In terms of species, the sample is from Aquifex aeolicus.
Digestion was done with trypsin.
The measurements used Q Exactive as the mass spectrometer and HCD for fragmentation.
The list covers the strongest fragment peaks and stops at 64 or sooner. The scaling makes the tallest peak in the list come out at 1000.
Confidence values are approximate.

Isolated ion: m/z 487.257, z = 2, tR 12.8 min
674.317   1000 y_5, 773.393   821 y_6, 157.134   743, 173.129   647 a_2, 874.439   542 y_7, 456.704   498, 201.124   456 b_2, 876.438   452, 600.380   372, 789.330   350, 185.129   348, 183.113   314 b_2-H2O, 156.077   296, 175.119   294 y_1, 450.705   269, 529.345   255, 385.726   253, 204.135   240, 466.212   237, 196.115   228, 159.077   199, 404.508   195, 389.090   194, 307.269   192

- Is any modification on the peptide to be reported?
  No reportable modification.

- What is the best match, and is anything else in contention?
  1) VTVNQQER - 0.99